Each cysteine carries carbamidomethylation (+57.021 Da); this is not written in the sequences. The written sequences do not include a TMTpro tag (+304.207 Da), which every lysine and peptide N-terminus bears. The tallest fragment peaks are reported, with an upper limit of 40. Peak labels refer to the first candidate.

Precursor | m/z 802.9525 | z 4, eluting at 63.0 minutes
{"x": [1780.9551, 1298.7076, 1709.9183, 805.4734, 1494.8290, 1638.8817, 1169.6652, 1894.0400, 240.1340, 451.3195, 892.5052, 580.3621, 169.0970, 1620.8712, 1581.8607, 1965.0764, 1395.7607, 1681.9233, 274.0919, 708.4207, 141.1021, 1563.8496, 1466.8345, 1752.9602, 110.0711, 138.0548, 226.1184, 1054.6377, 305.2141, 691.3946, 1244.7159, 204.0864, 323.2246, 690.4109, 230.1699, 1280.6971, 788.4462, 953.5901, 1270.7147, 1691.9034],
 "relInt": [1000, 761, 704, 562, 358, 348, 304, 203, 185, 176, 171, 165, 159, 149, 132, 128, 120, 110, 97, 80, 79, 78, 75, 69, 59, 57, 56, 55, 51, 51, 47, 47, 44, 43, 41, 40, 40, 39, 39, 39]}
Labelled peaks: {"1780.9551": "b12", "1298.7076": "b6", "1709.9183": "b11", "805.4734": "y4", "1494.8290": "b8", "1638.8817": "b10", "1169.6652": "b5", "1894.0400": "b13", "240.1340": "APA internal", "451.3195": "y1", "892.5052": "y5", "580.3621": "y2", "169.0970": "AP internal", "1620.8712": "b10-H2O", "1581.8607": "b9", "1965.0764": "b14", "1395.7607": "b7", "1681.9233": "a11", "708.4207": "y3", "141.1021": "AP-CO internal", "1563.8496": "b9-H2O", "1466.8345": "a8", "1752.9602": "a12", "226.1184": "PQ internal", "1054.6377": "b4", "305.2141": "intact tag", "691.3946": "y3-NH3", "1244.7159": "y9", "690.4109": "y3-H2O", "1280.6971": "b6-H2O", "788.4462": "y4-NH3", "953.5901": "b3", "1270.7147": "a6", "1691.9034": "b11-H2O"}
Proposed peptide: TDKTDEPVSGAAIAPAALSPQEK (confidence 99%)
Theoretical neutral mass: 3207.7809 Da | Mass error: +0.0 ppm | Matched intensity: 95% | Cleavages seen: 17 of 22 | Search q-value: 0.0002 | Source protein: Tensin 1 (Tns1, A0A8I6A656) | Location: 588-610 | Observed mass: 3207.781 Da | Residues whose order the peaks leave open: T1-K3, P15-L18

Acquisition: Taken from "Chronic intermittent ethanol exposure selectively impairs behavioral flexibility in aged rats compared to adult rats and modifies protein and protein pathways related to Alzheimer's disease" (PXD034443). Taxon: Rattus norvegicus. Conditions of this sample: material: hippocampus; time: aged (70 weeks old at start); tmt mix: ethanol gavage and water gavage rats; fraction: 24. enzyme=trypsin. Instrument: Q Exactive HF.